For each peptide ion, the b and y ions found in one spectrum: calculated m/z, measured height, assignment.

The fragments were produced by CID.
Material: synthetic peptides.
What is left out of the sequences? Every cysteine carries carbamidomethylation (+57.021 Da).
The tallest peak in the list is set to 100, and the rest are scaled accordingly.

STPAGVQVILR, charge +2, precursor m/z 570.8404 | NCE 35
  476.801=100 = y9²⁺
  952.594=4 = y9
  784.504=3 = y7
  628.414=2 = y5
  288.203=2 = y2
  727.482=1 = y6
  853.478=1 = b9
  401.287=1 = y3
  357.177=1 = b4
  500.355=1 = y4
  189.087=1 = b2
  513.267=1 = b6
  966.562=1 = b10
  740.394=1 = b8
  855.541=1 = y8
  527.324=1 = y10²⁺
  175.119=1 = y1
  641.325=1 = b7
  414.198=1 = b5
  286.140=1 = b3
  428.274=1 = y8²⁺
  364.245=1 = y6²⁺

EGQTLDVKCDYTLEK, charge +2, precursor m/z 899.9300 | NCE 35
  1155.571=100 = y9
  1270.598=93 = y10
  1056.503=84 = y8
  928.408=68 = y7
  653.350=65 = y5
  835.409=58 = y14²⁺
  1146.510=48 = b10
  743.357=27 = b7
  1383.682=23 = y11
  742.869=20 = y12²⁺
  768.377=17 = y6
  644.289=15 = b6
  1484.730=14 = y12
  1652.747=14 = b14
  1523.705=13 = b13
  871.452=12 = b8
  1309.573=12 = b11
  490.287=11 = y4
  635.803=11 = y10²⁺
  389.239=10 = y3
  826.877=10 = b14²⁺
  692.345=8 = y11²⁺
  806.898=8 = y13²⁺
  578.289=6 = y9²⁺
  529.262=6 = b5
  1410.621=5 = b12
  1031.483=5 = b9
  416.178=5 = b4
  276.155=4 = y2
  315.130=3 = b3
  705.814=3 = b12²⁺
  655.290=3 = b11²⁺
  762.356=2 = b13²⁺
  436.230=1 = b8²⁺
  528.755=1 = y8²⁺
  516.245=1 = b9²⁺
  1669.810=1 = y14

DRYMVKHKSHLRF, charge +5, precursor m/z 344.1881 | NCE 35
  384.565=100 = y9³⁺
  428.221=52 = b10³⁺
  428.245=52 = y10³⁺
  462.762=34 = y7²⁺
  435.199=25 = b3
  435.271=25 = y3
  310.825=11 = b7³⁺
  394.232=10 = y6²⁺
  272.135=10 = b2
  330.185=7 = y5²⁺
  308.844=7 = y7³⁺
  482.599=7 = y11³⁺
  465.734=6 = b7²⁺
  526.809=6 = y8²⁺
  351.542=4 = y8³⁺
  333.157=3 = b5²⁺
  286.669=3 = y4²⁺
  166.086=3 = y1
  218.103=3 = b3²⁺
  218.139=3 = y3²⁺
  576.343=2 = y9²⁺
  263.157=2 = y6³⁺
  566.239=2 = b4
  353.524=2 = b8³⁺
  659.362=2 = y5
  397.205=2 = b6²⁺
  572.330=1 = y4
  382.534=1 = b9³⁺
  283.623=1 = b4²⁺
  573.298=1 = b9²⁺
  665.308=1 = b5
  265.139=1 = b6³⁺
  220.459=1 = y5³⁺
  191.448=1 = y4³⁺
  787.457=1 = y6
  793.403=1 = b6

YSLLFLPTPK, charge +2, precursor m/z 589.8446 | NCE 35
  702.419=100 = y6
  555.350=42 = y5
  815.503=36 = y7
  442.266=32 = y4
  928.587=25 = y8
  477.271=25 = b4
  737.423=22 = b6
  364.187=15 = b3
  624.339=12 = b5
  251.103=8 = b2
  464.797=8 = y8²⁺
  935.524=6 = b8
  244.166=5 = y2
  1015.619=4 = y9
  345.213=4 = y3
  834.476=2 = b7
  1032.576=1 = b9
  508.313=1 = y9²⁺
  408.255=1 = y7²⁺
  351.713=1 = y6²⁺
  278.179=1 = y5²⁺

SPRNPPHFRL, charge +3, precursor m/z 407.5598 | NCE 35
  455.236=100 = b4
  572.330=75 = y4
  435.271=74 = y3
  383.722=53 = y6²⁺
  669.383=29 = y5
  393.704=28 = b7²⁺
  276.648=23 = b5²⁺
  286.669=20 = y4²⁺
  335.195=17 = y5²⁺
  341.193=14 = b3
  567.320=10 = y9²⁺
  325.174=10 = b6²⁺
  518.794=7 = y8²⁺
  552.289=6 = b5
  288.203=5 = y2
  440.743=4 = y7²⁺
  228.122=4 = b4²⁺
  185.092=3 = b2
  467.238=3 = b8²⁺
  132.102=2 = y1
  766.436=2 = y6
  649.342=1 = b6
  786.401=1 = b7
  880.479=1 = y7
  171.100=1 = b3²⁺
  218.139=1 = y3²⁺
  933.469=1 = b8

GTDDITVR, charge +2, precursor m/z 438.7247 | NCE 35
  718.373=100 = y6
  375.235=91 = y3
  502.214=48 = b5
  603.262=41 = b6
  603.346=41 = y5
  488.319=30 = y4
  274.103=21 = b3
  274.187=21 = y2
  159.076=20 = b2
  389.130=18 = b4
  175.119=11 = y1
  359.690=8 = y6²⁺
  410.214=7 = y7²⁺
  702.330=7 = b7
  302.177=1 = y5²⁺
  244.663=1 = y4²⁺
  819.421=1 = y7

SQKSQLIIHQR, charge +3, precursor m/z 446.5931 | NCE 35
  440.236=100 = y3
  553.320=97 = y4
  561.841=89 = y9²⁺
  497.793=39 = y8²⁺
  672.367=32 = b6
  216.098=19 = b2
  216.116=19 = b4²⁺
  303.178=18 = y2
  431.225=17 = b4
  666.405=16 = y5
  220.622=15 = y3²⁺
  277.164=14 = y4²⁺
  785.452=13 = b7
  393.229=12 = b7²⁺
  175.119=10 = y1
  333.706=10 = y5²⁺
  336.687=9 = b6²⁺
  390.248=9 = y6²⁺
  518.301=9 = b9²⁺
  559.283=9 = b5
  344.193=5 = b3
  779.489=5 = y6
  582.330=5 = b10²⁺
  898.536=3 = b8
  454.277=2 = y7²⁺
  280.145=1 = b5²⁺
  994.579=1 = y8
  907.547=1 = y7
  152.092=1 = y2²⁺
  1035.595=1 = b9